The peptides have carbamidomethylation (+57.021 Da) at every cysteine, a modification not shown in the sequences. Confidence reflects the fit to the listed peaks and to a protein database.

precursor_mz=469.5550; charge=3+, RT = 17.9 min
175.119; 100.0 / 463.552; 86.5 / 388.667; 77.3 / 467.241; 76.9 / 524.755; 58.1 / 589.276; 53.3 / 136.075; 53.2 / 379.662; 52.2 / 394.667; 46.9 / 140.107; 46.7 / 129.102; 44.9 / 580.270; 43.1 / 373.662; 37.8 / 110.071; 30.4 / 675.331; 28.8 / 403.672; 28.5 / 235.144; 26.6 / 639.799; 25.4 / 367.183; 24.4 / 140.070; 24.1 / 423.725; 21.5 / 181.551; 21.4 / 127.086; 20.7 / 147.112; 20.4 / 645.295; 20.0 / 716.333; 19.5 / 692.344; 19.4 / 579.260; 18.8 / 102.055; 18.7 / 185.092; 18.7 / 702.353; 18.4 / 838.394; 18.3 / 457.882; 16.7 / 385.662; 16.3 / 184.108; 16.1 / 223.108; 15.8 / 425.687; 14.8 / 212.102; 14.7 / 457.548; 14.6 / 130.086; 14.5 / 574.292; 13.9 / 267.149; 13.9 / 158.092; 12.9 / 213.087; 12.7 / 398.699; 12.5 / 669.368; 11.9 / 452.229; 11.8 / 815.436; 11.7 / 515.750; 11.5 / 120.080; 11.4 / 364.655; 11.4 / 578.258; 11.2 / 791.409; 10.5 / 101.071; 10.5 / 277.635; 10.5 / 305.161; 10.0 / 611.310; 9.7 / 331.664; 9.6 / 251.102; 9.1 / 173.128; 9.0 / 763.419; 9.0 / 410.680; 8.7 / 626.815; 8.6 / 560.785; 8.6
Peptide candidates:
  QTEDSLASERDR: 0.99
Modifications: none; Calculated monoisotopic mass: 1405.6433 Da; Precursor mass error: -0.1 ppm; Taxon: Homo sapiens; Order taken from the database: S8-D11
Peak labels:
* 175.119 = y1+ +R
* 331.664 = y5++
* 367.183 = y6++ +A
* 423.725 = y7++ +L
* 467.241 = y8++ +S
* 524.755 = y9++ +D
* 589.276 = y10++ +E
* 639.799 = y11++ +T
* 158.092 = y1-NH3+
* 645.295 = y5-NH3+
* 716.333 = y6-NH3+
* 515.750 = y9-H2O++
* 580.270 = y10-H2O++
* 212.102 = b2-H2O+
* 213.087 = b2-NH3+
* 101.071 = a1+
* 463.552 = p-H2O+++
* 102.055 = imm. E

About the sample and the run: The study's record names Escherichia coli and Homo sapiens. Sample conditions: strain: A549; material: cells; treatment: 4% formaldehyde fixation; dose: 1 mM labeling reagent; time: 30 min labeling; medium: Ham's F-12K with 10% FBS. For digestion, trypsin was used. Mass spectrometer: Orbitrap Eclipse. Fragmentation method: HCD.